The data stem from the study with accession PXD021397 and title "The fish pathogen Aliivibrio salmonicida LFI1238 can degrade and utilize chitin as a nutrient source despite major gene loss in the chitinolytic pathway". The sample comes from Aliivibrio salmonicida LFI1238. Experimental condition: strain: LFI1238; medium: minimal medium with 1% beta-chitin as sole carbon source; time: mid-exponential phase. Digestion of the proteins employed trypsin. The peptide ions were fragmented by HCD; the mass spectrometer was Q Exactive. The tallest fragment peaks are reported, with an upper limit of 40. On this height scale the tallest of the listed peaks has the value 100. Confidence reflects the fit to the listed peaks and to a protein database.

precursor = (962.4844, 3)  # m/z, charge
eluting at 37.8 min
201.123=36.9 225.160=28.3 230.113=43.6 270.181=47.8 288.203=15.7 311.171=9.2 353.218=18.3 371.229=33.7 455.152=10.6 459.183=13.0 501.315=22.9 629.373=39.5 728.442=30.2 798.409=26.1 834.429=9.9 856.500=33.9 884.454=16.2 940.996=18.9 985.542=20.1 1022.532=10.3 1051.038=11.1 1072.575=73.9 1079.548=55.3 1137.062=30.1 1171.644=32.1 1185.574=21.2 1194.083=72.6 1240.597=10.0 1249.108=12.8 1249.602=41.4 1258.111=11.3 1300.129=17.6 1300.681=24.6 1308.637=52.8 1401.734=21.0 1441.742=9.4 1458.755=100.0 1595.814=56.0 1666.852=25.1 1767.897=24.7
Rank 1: GLVTQNDGGYLTAHGTEVSEQVQNVIR
Confidence: 0.99
Molecular formula: C122H197N37O44 | Mass error: -0.0 ppm | Bond coverage: 22 of 26 | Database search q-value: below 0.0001 | From protein: TIGR02647 family protein (VSAL_I1005, B6EIP6) | Species: Aliivibrio salmonicida | Observed mass: 2884.431 Da | Order not fixed by the main ion series: G1-V3, N24-V25, I26-R27
Marked peaks: [(201.123, "int VT"), (230.113, "int TQ"), (270.181, "b3"), (288.203, "y2"), (353.218, "b4-H2O"), (371.229, "b4"), (459.183, "int TQND"), (501.315, "y4"), (629.373, "y5"), (728.442, "y6"), (798.409, "y14²⁺"), (856.500, "y7"), (884.454, "y16²⁺"), (940.996, "y17²⁺"), (985.542, "y8"), (1022.532, "y18²⁺"), (1051.038, "y19²⁺"), (1072.575, "y9"), (1079.548, "y20²⁺"), (1137.062, "y21²⁺"), (1171.644, "y10"), (1185.574, "y22-NH3²⁺"), (1194.083, "y22²⁺"), (1249.108, "y23-H2O²⁺"), (1249.602, "y23-NH3²⁺"), (1258.111, "y23²⁺"), (1300.129, "y24-NH3²⁺"), (1300.681, "y11"), (1308.637, "y24²⁺"), (1401.734, "y12"), (1458.755, "y13"), (1595.814, "y14"), (1666.852, "y15"), (1767.897, "y16")]